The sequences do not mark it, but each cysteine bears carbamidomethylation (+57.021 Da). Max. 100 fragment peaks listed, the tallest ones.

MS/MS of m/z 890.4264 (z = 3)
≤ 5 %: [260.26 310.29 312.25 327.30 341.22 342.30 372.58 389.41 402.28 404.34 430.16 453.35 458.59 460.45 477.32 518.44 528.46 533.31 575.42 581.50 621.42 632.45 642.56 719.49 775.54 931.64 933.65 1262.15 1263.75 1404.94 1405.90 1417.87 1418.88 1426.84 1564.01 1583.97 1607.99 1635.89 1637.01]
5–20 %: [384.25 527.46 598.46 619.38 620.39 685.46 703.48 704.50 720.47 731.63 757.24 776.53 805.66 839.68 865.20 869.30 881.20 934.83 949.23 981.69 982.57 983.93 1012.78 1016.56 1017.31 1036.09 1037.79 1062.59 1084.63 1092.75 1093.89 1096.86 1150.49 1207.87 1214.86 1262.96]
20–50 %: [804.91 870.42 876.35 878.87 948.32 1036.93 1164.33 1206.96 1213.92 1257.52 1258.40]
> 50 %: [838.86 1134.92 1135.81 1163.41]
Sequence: (carb)-ITSGPFEPDLYKSEMEVQDAELK [probable]
PTMs: carbamylation on the N-terminus | Elemental formula: C117H181N27O42S | Monoisotopic mass: 2668.2578 Da | Precursor mass error: -0.2 ppm | Explained intensity: 41% | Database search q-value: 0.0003 | Precursor neutral mass: 2668.257 Da | Order not shown by the fragments: P5-F6, P8-E14, E16-V17, D19-L22
Explained peaks: 327.30 = b3-H2O; 384.25 = b4-H2O; 575.42 = y5; 685.46 = y6-H2O; 703.48 = y6; 775.54 = b7; 776.53 = y13-H2O²⁺; 838.86 = y22³⁺; 931.64 = y8; 948.32 = y16²⁺; 983.93 = b17²⁺; 1012.78 = y17²⁺; 1062.59 = y9; 1096.86 = b19-H2O²⁺ or b19-NH3²⁺; 1134.92 = y19²⁺; 1163.41 = y20²⁺; 1206.96 = y21²⁺; 1257.52 = y22²⁺; 1262.15 = b22²⁺

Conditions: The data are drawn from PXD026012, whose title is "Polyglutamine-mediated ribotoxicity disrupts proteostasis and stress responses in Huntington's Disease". Species listed for the study: Homo sapiens and Mus musculus. Polysome or detergent-resistant aggregate proteins precipitated with methanol-chloroform, reduced, alkylated and trypsin digested in urea. Peptides were separated by nanoLC on a C18 EASY-Spray column and analysed by data-dependent MS/MS on a Q Exactive Plus or Orbitrap Elite. Sample conditions: method: CID, ion trap MS/MS peak list (MaxQuant). The protease used was trypsin. Fragment masses are of low resolution, good to about 0.5 m/z.